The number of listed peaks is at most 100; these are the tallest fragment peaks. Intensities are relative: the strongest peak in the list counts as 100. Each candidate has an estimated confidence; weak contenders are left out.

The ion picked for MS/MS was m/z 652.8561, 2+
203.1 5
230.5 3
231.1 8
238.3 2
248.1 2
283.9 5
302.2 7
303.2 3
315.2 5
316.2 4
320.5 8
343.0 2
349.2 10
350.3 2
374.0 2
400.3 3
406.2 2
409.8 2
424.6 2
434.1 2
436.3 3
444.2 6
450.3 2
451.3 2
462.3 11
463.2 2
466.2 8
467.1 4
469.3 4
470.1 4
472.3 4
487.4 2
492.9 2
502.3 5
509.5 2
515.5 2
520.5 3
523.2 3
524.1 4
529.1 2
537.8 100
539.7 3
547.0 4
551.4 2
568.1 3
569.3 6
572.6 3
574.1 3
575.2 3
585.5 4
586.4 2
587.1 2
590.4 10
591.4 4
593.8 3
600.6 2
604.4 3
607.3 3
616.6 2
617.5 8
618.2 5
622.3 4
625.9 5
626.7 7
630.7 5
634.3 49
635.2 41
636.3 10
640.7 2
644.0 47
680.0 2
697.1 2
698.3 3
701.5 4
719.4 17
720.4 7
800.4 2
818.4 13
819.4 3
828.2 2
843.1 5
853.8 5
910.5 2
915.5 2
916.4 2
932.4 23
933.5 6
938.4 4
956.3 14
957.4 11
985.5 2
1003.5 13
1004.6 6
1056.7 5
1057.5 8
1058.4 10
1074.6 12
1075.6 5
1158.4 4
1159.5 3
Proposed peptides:
1. TEAANVEKITTK 99%
Formula: C55H97N15O21; Monoisotopic mass: 1303.6983 Da; Protein match: Regulator of nonsense transcripts 1 (UPF1, Q92900); Taxon: Homo sapiens; Measured neutral mass: 1303.698 Da; Residues whose order the peaks leave open: T1-E2
Assigned peaks: 248.1 -> y2, 349.2 -> y3, 462.3 -> y4, 590.4 -> y5, 719.4 -> y6, 818.4 -> y7, 932.4 -> y8, 1003.5 -> y9, 1074.6 -> y10, 537.8 -> y10++, 302.2 -> b3, 956.3 -> b9, 1158.4 -> b11, 915.5 -> y8-NH3, 985.5 -> y9-H2O, 469.3 -> b5-H2O, 569.3 -> b6-NH3, 698.3 -> b7-NH3, 938.4 -> b9-H2O, 203.1 -> a2, 644.0 -> parent-H2O++, 350.3 -> y3 iso1, 463.2 -> y4 iso1, 591.4 -> y5 iso1, 720.4 -> y6 iso1, 819.4 -> y7 iso1, 933.5 -> y8 iso1, 957.4 -> b9 iso1, 1004.6 -> y9 iso1, 1075.6 -> y10 iso1, 1159.5 -> b11 iso1

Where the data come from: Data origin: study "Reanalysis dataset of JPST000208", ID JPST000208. The sample comes from Homo sapiens. Sample conditions: material: cultured cells; health: colorectal cancer; mixed cell lines: SW480 (non-metastatic) and SW620 (metastatic). Digest: trypsin. These spectra were measured on LTQ Orbitrap Velos. MS2 resolution: low (0.5 m/z tolerance).